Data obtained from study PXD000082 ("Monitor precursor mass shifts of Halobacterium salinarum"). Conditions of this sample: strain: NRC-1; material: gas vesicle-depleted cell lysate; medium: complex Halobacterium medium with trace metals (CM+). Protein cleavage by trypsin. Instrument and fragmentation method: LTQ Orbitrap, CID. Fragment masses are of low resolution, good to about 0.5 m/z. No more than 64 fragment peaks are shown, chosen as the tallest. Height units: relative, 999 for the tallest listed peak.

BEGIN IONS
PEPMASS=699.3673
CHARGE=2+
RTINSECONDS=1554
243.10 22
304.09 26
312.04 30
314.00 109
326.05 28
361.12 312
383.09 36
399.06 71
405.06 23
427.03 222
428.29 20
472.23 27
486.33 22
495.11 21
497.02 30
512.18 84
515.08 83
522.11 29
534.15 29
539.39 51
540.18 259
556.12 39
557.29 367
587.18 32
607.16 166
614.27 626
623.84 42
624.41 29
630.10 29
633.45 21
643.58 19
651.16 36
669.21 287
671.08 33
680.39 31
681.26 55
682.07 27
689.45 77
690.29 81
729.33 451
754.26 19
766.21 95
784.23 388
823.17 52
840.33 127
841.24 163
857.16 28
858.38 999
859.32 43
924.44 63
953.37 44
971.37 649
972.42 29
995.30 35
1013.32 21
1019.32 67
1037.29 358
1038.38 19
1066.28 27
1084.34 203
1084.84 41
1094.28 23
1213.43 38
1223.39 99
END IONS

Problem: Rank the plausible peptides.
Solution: LAEIIEDGPVGER
ID confidence: near certain, 99%

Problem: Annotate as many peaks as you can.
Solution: 304.09 -> y2, 314.00 -> b3, 361.12 -> y3, 399.06 -> a4, 427.03 -> b4, 486.33 -> y9²⁺, 512.18 -> a5, 522.11 -> b5-H2O, 540.18 -> b5, 557.29 -> y5, 607.16 -> y11²⁺, 614.27 -> y6, 651.16 -> b6-H2O, 669.21 -> b6, 690.29 -> prec-H2O²⁺, 729.33 -> y7, 766.21 -> b7-H2O, 784.23 -> b7, 823.17 -> b8-H2O, 840.33 -> y8-H2O, 841.24 -> b8, 858.38 -> y8, 859.32 -> y8 iso1, 953.37 -> y9-H2O, 971.37 -> y9, 972.42 -> y9 iso1, 1019.32 -> b10-H2O, 1037.29 -> b10, 1038.38 -> b10 iso1, 1084.34 -> y10, 1094.28 -> b11, 1213.43 -> y11, 1223.39 -> b12

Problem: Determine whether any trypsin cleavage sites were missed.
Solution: It has none.

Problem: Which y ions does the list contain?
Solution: y2, y3, y5, y6, y7, y8, y9, y10 and y11.

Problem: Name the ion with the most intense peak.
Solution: For m/z 858.38, the assignment is y8: the last 8 residues (EDGPVGER), charge 1+.

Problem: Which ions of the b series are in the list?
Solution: b3, b4, b5, b6, b7, b8, b10, b11 and b12.